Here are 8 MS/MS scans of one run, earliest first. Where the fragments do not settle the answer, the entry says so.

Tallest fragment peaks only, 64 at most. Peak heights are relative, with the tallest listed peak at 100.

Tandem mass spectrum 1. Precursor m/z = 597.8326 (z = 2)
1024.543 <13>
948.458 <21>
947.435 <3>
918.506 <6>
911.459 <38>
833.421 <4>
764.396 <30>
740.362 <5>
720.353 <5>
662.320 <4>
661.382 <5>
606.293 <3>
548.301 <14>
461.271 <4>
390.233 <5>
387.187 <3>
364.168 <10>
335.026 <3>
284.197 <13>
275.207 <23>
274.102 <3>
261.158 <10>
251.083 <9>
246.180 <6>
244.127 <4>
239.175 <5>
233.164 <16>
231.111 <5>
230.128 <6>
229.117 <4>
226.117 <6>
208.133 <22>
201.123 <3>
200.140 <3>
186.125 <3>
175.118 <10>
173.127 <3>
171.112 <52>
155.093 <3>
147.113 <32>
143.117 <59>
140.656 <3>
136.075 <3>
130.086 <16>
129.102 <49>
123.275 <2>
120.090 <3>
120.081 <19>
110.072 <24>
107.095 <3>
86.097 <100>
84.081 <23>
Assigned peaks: 147.113 y1 +K | 275.207 y2 +K | 390.233 y3 +D | 461.271 y4 +A | 548.301 y5 +S | 661.382 y6 +L | 764.396 y7 +C | 911.459 y8 +F | 1024.543 y9 +I | 171.112 b2 +AV | 284.197 b3 +I | 129.102 y1-H2O | 130.086 y1-NH3 | 143.117 a2 | 173.127 int. LS-CO | 201.123 int. LS | 233.164 int. IF-CO | 244.127 int. DK | 251.083 int. FC | 261.158 int. IF | 274.102 int. SAD | 364.168 int. IFC | 387.187 int. LSAD | 84.081 Imm-K-NH3 | 86.097 Imm-L/I | 120.081 Imm-F
Call: AVIFCLSADKK (prob. 99%)
Mods: none
Formula: C54H91N13O15S
Matched intensity: 77%
Order not shown by the fragments: A1-V2

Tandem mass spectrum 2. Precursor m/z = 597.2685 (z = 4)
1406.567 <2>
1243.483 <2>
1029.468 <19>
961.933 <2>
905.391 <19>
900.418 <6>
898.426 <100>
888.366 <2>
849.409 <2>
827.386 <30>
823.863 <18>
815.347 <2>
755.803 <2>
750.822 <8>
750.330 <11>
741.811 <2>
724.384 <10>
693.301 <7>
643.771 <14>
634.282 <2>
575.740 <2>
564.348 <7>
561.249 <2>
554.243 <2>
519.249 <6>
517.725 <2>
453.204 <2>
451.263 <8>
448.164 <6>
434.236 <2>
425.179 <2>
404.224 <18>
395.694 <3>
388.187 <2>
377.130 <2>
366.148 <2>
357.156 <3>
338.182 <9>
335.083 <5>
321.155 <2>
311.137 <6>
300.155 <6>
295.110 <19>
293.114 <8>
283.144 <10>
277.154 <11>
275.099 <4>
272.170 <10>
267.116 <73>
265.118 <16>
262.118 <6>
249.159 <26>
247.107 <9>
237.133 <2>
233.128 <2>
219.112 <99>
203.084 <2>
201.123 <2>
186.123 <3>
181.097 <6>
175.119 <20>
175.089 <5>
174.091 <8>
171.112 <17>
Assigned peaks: 175.119 y1 +R | 404.224 y3 +QT | 519.249 y4 +D | 634.282 y5 +D | 395.694 y6++ +R | 905.391 y7 +D | 453.204 y7++ | 517.725 y8++ +E | 643.771 y10++ +HD | 693.301 y11++ +V | 750.330 y12++ +N | 823.863 y13++ +F | 961.933 y15++ +LY | 171.112 b2 +GL | 300.155 b3 +E | 888.366 y7-NH3 | 741.811 y12-NH3++ | 815.347 y13-NH3++ | 425.179 int. YFN
Call: GLEYLYFNVHDEDRDDQTR picked at isotope +1 (prob. 98%)
Mods: none
Formula: C103H149N29O37
Matched intensity: 22%
Order not shown by the fragments: G1-L2, L5-Y6, H10-D11, Q17-T18

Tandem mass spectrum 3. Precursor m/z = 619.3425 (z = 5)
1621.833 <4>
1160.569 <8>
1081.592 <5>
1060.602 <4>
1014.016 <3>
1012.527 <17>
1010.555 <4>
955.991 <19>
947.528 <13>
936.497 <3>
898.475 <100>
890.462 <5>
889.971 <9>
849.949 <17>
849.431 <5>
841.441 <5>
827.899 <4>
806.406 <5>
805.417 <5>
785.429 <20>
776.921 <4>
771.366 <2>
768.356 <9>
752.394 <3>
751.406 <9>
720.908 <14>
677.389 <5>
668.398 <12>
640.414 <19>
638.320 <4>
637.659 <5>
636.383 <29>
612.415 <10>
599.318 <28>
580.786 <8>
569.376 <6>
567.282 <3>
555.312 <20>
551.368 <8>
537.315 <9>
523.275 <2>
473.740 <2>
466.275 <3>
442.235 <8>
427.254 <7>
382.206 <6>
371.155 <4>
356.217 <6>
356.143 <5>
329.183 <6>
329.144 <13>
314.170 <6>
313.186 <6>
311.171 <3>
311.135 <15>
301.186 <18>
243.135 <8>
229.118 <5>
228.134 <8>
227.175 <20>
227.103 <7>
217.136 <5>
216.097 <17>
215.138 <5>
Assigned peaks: 466.275 y3 +YKR | 537.315 y4 +A | 636.383 y5 +V | 751.406 y6 +D | 947.528 y8 +PV | 1060.602 y9 +L | 677.389 y11++ +HR | 720.908 y12++ +S | 785.429 y13++ +E | 849.949 y14++ +E | 898.475 y15++ +P | 599.318 y15+++ | 955.991 y16++ +D | 637.659 y16+++ | 1012.527 y17++ +I | 227.175 b2 +LL | 356.217 b3 +E | 427.254 b4 +A | 555.312 b5 +Q | 668.398 b6 +I | 776.921 y13-NH3++ | 841.441 y14-NH3++ | 889.971 y15-NH3++ | 215.138 int. LE-CO | 216.097 int. TGG | 227.103 int. PE | 228.134 int. GGI | 229.118 int. ID | 243.135 int. LE | 311.135 int. EAQ-H2O | 313.186 int. AQI | 314.170 int. LEA | 329.144 int. EAQ | 329.183 int. TGGI | 356.143 int. PEE
Call: LLEAQIATGGIIDPEESHRLPVDVAYKR picked at isotope +2 (prob. 99%)
Mods: none
Formula: C137H224N38O43
Matched intensity: 74%
Order not shown by the fragments: A7-I11, H18-R19, P21-V22, Y26-R28

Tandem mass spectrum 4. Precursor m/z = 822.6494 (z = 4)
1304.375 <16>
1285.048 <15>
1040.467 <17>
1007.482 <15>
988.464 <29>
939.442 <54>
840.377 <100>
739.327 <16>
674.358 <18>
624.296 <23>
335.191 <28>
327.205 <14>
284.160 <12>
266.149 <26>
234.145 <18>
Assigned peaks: 234.145 y2 +SK | 335.191 y3 +T | 624.296 y6 +SAM | 739.327 y7 +D | 840.377 y8 +T | 939.442 y9 +V | 988.464 b9 | 266.149 int. PVS-H2O | 284.160 int. PVS
Call: GQDTTRDTLKQDSFPVSLEQTVTDSAMTSK picked at isotope +1 (prob. 55%)

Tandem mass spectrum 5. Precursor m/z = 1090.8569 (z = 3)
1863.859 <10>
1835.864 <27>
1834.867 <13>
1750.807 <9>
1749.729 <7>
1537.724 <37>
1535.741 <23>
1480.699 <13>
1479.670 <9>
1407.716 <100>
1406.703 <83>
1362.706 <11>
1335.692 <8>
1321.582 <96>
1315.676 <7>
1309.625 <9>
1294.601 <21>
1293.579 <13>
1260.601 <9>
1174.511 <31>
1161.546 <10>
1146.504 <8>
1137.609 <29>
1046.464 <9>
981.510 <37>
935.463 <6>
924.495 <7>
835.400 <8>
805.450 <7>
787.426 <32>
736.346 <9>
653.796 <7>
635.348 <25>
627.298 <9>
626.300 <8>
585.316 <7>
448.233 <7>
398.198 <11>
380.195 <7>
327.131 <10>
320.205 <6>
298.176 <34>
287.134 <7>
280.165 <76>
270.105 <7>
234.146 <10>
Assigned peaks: 585.316 y5 | 924.495 y8 +PEL | 981.510 y9 +G | 1137.609 y11 +GV | 1406.703 y14 +PGD | 287.134 b3 +SQA | 1174.511 b11 | 1321.582 b12 +F | 270.105 b3-NH3 | 1293.579 a12 | 280.165 int. PVT-H2O | 298.176 int. PVT | 327.131 int. PGDG | 1407.716 y14 isotope
Call: SQAEDMRVEGAFPVTMLPGDGVGPELMHAVK picked at isotope +2 (prob. 90%)
Mods: none
Formula: C141H226N38O45S3
Matched intensity: 58%
Order not shown by the fragments: S1-A3, E4-A11, P13-L17, P18-D20, G21-V22, P24-L26, M27-K31

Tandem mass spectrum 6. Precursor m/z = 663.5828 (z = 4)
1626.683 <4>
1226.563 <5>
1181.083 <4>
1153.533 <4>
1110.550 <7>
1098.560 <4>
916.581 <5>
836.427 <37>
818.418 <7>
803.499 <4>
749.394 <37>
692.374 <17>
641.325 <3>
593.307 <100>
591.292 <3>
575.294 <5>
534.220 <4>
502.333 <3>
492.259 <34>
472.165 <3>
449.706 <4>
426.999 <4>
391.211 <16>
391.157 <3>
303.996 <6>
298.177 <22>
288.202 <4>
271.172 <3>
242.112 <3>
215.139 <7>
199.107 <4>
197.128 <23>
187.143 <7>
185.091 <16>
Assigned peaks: 288.202 y2 +LR | 391.211 y3 +C | 492.259 y4 +T | 593.307 y5 +T | 692.374 y6 +V | 749.394 y7 +G | 836.427 y8 +S | 215.139 b2 +LT | 271.172 y2-NH3 | 575.294 y5-H2O | 818.418 y8-H2O | 197.128 b2-H2O | 298.177 b3-H2O | 187.143 a2 | 199.107 int. TP | 534.220 int. PTYGD
Call: LTTPTYGDLNHLVSATMSGVTTCLR (prob. 90%)
Mods: none
Formula: C113H187N31O38S2
Matched intensity: 79%
Order not shown by the fragments: L1-T2, T3-M17, L24-R25

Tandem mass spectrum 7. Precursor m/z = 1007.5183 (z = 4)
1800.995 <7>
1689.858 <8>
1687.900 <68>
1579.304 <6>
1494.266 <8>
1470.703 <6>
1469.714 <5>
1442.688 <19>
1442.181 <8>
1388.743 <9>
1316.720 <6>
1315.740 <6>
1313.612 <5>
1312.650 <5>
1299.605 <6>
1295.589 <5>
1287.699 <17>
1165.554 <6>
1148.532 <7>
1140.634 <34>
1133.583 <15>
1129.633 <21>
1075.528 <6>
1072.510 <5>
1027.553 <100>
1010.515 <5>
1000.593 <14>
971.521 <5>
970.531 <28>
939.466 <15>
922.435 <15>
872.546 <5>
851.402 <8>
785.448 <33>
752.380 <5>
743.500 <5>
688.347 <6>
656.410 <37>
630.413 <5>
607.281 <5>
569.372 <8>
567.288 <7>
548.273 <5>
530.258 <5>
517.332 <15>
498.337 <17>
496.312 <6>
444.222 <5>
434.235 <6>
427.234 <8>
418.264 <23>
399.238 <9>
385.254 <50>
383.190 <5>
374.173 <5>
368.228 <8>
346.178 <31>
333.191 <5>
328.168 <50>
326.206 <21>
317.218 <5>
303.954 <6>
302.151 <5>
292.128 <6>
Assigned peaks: 385.254 y3 +PLR | 498.337 y4 +L | 569.372 y5 +A | 656.410 y6 +S | 785.448 y7 +E | 970.531 y9 +GQ | 1027.553 y10 +G | 1140.634 y11 +I | 1287.699 y12 +F | 1388.743 y13 +T | 1687.900 y16 +PTT | 1800.995 y17 +L | 346.178 b3 +MLT | 368.228 y3-NH3 | 1010.515 y10-NH3 | 328.168 b3-H2O | 427.234 b4-H2O | 688.347 b7-H2O | 851.402 b8-H2O | 548.273 int. PTTTF
Call: MLTVGGFYGLDESDLDKVFHLPTTTFIGGQESALPLR picked at isotope +2 (prob. 90%)
Mods: none
Formula: C183H282N44O56S
Matched intensity: 60%
Order not shown by the fragments: M1-T3, V4-H20, P22-T24, G29-Q30, P35-R37

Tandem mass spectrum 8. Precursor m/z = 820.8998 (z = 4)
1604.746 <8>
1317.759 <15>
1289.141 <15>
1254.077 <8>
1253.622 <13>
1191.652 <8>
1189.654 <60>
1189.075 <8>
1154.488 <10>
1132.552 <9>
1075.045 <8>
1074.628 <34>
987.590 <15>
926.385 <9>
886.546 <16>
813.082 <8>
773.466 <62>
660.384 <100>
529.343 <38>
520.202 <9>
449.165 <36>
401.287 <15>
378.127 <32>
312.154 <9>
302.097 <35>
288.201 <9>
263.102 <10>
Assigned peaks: 288.201 y2 +LR | 401.287 y3 +L | 529.343 y4 +Q | 660.384 y5 +M | 773.466 y6 +I | 886.546 y7 +L | 987.590 y8 +T | 1074.628 y9 +S | 1189.654 y10 +D | 1317.759 y11 +K | 1075.045 y18++ | 1132.552 y19++ +D | 1253.622 y21++ +EL | 1289.141 y22++ +A | 520.202 b5 | 263.102 int. FD | 302.097 int. DDA | 378.127 int. FDD | 449.165 int. AFDD
Call: AAFDDAIAELDTLSEESYKDSTLIMQLLR + a sodium ion in place of a proton (+21.982 Da) (site open) (prob. 90%)

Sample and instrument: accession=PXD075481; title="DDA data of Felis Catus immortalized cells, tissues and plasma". Species: Felis catus. The sample: material: brain tissue; health: healthy. Digestion enzyme: trypsin. The mass spectrometer used was Q Exactive HF, with HCD as the fragmentation method.